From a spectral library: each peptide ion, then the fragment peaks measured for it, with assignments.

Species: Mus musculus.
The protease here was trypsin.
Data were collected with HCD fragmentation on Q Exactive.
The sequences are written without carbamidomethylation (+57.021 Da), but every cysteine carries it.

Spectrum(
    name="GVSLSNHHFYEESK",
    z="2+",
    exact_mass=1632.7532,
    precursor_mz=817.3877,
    mzs=[129.103,130.086,147.113,216.135,226.119,234.145,244.129,345.178,363.187,492.230,518.294,636.293,639.276,655.292,693.333,695.347,695.820,700.815,730.372,739.342,744.327,799.857,800.370,802.361,804.403,808.376,808.876,832.409,845.399,939.424,958.477,979.471,1076.475,1118.516,1219.565,1271.589,1277.556,1383.595,1400.596,1401.630],
    intensities=[577,122,215,127,118,999,391,261,266,253,94,234,185,349,122,87,115,209,572,709,202,224,223,328,90,454,627,286,267,437,110,256,289,241,212,192,294,84,370,97],
    label=["a2","y1-17","y1","a3","b3-18","y2","b3","y3-18","y3","y4","","b11^2+","y10^2+","y5","","b7","y11^2+","b12^2+","","y12^2+","b13^2+","","","y6","","parent-18^2+","parent-17^2+","b8","","y7","","b9","y8","","","b11","y10","b12-17","b12",""]
)
Match confidence: very high, 99%

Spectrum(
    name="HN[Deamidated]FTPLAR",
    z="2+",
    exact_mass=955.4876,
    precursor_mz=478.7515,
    mzs=[68.769,68.773,70.066,72.082,74.061,84.082,86.097,110.072,129.103,136.076,138.067,143.118,147.113,157.134,158.092,175.119,181.109,185.129,225.099,235.083,237.124,244.166,253.094,265.119,379.209,382.152,400.164,439.269,456.294,469.747,483.200,501.212,557.342,601.194,693.369,704.411,712.401,771.297,819.438,842.333],
    intensities=[77,23,46,45,23,41,365,999,59,73,43,29,36,99,21,123,72,62,20,27,169,63,381,45,22,57,35,36,132,72,36,27,76,27,103,226,27,65,159,31],
    label=["","","immonium P","","immonium T","","immonium L/I","immonium H","","","","","","int(LA-28)","y1-17","y1","","int(LA)","a2","b2-18","","","b2","","","b3-18","b3","y4-17","y4","parent-18^2+","b4-18","b4","y5","","","y6","","","y7",""]
)
Match confidence: very high, 99%